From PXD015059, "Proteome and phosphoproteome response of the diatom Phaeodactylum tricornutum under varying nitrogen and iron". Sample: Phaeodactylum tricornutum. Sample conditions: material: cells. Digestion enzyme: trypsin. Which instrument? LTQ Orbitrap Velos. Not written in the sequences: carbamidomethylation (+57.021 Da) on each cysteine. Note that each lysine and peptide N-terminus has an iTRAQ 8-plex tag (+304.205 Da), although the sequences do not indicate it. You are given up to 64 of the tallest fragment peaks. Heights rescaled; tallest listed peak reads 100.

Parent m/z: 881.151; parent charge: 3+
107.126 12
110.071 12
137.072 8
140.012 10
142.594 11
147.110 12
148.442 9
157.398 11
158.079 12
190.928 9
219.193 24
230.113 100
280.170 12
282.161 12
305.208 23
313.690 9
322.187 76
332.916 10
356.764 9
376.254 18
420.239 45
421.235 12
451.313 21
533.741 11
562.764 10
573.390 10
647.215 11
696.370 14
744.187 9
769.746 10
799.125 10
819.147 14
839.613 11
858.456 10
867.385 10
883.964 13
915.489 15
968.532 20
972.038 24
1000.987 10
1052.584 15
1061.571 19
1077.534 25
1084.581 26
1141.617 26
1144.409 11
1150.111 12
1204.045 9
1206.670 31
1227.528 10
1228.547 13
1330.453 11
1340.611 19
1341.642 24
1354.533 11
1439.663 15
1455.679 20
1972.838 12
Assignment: AAQM(ox)GILALM(ox)VHEQLGVSLIPN (prob. 0.90)
Molecular formula: C109[13C]7H197N30[15N]O34S2
Calculated mass: 2640.4286 Da
Backbone bonds with an ion: 6 of 21
Residues the ladder does not order: A2-V11, H12-Q14, G16-L19, P21-N22
Peak assignments:
  110.071 imm. H
  230.113 y2
  376.254 b1
  915.489 b14^2
  972.038 b15^2
  1052.584 y10-NH3
  1084.581 b18-H2O^2
  1141.617 b19-NH3^2
  1150.111 b19^2
  1206.670 y11